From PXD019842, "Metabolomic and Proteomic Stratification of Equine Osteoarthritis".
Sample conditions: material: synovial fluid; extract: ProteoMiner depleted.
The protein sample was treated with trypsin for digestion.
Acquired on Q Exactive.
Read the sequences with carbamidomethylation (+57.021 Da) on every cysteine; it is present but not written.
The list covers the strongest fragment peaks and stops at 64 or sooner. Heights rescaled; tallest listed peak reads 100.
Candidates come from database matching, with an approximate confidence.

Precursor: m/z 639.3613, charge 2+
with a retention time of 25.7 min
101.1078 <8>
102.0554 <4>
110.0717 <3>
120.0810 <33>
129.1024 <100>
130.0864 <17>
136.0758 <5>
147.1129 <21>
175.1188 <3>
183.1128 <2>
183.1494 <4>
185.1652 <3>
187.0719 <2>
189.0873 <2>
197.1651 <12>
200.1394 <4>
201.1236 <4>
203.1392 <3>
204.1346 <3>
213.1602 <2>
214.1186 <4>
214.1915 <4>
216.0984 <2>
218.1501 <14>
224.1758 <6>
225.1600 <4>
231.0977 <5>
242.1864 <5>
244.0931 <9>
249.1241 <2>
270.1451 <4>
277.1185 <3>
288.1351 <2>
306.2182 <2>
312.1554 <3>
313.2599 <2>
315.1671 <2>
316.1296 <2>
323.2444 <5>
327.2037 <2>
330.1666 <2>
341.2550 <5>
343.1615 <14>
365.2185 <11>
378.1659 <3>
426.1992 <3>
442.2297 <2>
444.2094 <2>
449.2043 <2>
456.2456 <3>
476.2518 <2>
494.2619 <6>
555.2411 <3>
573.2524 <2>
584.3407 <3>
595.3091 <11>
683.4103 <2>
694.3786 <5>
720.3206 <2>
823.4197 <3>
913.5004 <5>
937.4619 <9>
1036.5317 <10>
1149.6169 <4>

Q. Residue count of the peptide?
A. 11 residues in total.

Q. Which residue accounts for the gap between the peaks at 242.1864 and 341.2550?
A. The two peaks differ by 99.0686; this matches valine (V), residue mass 99.0684.

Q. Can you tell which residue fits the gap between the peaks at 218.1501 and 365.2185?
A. Here the gap is 147.0684, a match for phenylalanine (F) with its residue mass of 147.0684.

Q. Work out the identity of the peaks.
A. y1 = 147.11 | y2 = 218.15 | y3 = 365.22 | y4 = 494.26 | y5 = 595.31 | y6 = 694.38 | y7 = 823.42 | y8 = 937.46 | y9 = 1036.53 | y10 = 1149.62 | b2 = 242.19 | b3 = 341.26 | b5 = 584.34 | b6 = 683.41 | b8 = 913.50 | y1-H2O = 129.10 | y1-NH3 = 130.09 | y2-H2O = 200.14 | y2-NH3 = 201.12 | y4-H2O = 476.25 | b2-H2O = 224.18 | b2-NH3 = 225.16 | b3-H2O = 323.24 | a1 = 101.11 | a2 = 214.19 | a3 = 313.26 | internal LV-CO = 185.17 | internal LV = 213.16 | internal VN = 214.12 | internal NE-CO = 216.10 | internal TE = 231.10 | internal NE = 244.09 | internal EF-CO = 249.12 | internal EF = 277.12 | internal EVT-H2O = 312.16 | internal LVN = 327.20 | internal EVT = 330.17 | internal VNE = 343.16 | internal TEF = 378.17 | internal VNEV = 442.23 | internal NEVT = 444.21 | internal TEFA = 449.20 | internal LVNE = 456.25 | Imm-E = 102.06 | Imm-F = 120.08

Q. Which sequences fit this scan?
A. KLVNEVTEFAK, probability 99%

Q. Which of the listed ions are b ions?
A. b2, b3, b5, b6 and b8.

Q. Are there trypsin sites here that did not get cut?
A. Missed cleavages: 1; C-terminal to K1.